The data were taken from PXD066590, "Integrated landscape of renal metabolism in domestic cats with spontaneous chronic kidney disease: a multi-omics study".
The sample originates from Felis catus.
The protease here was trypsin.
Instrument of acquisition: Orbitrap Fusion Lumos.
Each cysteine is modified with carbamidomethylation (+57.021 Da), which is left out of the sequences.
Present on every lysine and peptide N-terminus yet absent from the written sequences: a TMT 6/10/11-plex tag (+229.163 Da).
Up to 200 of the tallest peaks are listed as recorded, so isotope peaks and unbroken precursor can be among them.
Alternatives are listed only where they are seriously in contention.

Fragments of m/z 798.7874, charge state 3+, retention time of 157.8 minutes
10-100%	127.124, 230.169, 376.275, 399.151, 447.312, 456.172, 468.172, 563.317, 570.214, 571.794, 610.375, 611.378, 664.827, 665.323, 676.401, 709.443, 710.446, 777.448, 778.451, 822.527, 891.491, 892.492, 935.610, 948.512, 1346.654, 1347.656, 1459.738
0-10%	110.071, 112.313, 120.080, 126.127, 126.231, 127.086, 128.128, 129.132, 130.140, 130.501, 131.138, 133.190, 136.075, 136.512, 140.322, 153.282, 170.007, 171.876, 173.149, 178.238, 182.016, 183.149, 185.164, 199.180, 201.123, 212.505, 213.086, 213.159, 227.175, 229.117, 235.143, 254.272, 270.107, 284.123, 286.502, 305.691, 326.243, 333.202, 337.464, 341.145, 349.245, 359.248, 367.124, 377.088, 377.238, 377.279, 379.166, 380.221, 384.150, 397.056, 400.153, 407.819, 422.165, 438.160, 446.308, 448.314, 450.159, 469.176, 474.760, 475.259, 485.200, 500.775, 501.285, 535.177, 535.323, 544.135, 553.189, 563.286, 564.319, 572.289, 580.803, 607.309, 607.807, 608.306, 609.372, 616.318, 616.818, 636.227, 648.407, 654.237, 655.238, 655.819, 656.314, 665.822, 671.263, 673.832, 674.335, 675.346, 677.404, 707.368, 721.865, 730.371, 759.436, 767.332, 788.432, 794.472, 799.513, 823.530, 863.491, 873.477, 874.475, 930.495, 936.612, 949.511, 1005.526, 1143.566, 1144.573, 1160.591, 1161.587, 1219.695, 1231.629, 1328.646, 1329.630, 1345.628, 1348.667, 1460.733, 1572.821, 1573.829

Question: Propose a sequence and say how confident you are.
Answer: {"FWITNGPDADILLVYAK": "99%"}

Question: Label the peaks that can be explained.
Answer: [(610.375, "y3"), (709.443, "y4"), (1346.654, "b10"), (127.124, "tag reporter"), (676.401, "b3"), (447.312, "y2"), (376.275, "y1"), (891.491, "b5"), (777.448, "b4"), (822.527, "y5"), (948.512, "b6"), (1347.656, "b10 iso1"), (563.317, "b2"), (399.151, "int(PDAD)"), (230.169, "whole tag"), (935.610, "y6"), (611.378, "y3 iso1"), (710.446, "y4 iso1"), (778.451, "b4 iso1"), (892.492, "b5 iso1"), (1459.738, "b11"), (377.238, "b1"), (677.404, "b3 iso1"), (136.075, "imm. Y"), (1160.591, "b8"), (823.530, "y5 iso1"), (1329.630, "b10-NH3"), (227.175, "int(IL)"), (131.138, "tag reporter"), (949.511, "b6 iso1"), (448.314, "y2 iso1"), (759.436, "b4-H2O"), (1143.566, "b8-NH3"), (126.127, "tag reporter"), (930.495, "b6-H2O"), (1460.733, "b11 iso1"), (1231.629, "b9"), (213.086, "int(PD)"), (936.612, "y6 iso1"), (648.407, "a3"), (1572.821, "b12"), (873.477, "b5-H2O"), (120.080, "imm. F"), (199.180, "int(IL-CO)"), (377.279, "y1 iso1"), (270.107, "int(GPD)"), (863.491, "a5"), (185.164, "int(LV-CO)"), (1573.829, "b12 iso1"), (535.323, "a2"), (609.372, "y9-NH3 2+"), (1348.667, "b10 iso2"), (564.319, "b2 iso1"), (1328.646, "b10-H2O"), (284.123, "int(PDA)"), (341.145, "int(GPDA)"), (400.153, "int(PDAD) iso1"), (201.123, "int(DI-CO)"), (874.475, "b5-H2O iso1"), (229.117, "int(DI)"), (384.150, "int(NGPD)"), (305.691, "y3 2+"), (1161.587, "b8 iso1"), (130.140, "tag reporter"), (213.159, "int(LV)"), (349.245, "a1"), (1144.573, "b8-NH3 iso1"), (359.248, "y1-NH3"), (128.128, "tag reporter"), (326.243, "int(LLV)"), (129.132, "tag reporter")]

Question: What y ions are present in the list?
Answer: y1, y2, y3, y4, y5 and y6.

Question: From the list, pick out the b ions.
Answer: b1, b2, b3, b4, b5, b6, b8, b9, b10, b11 and b12.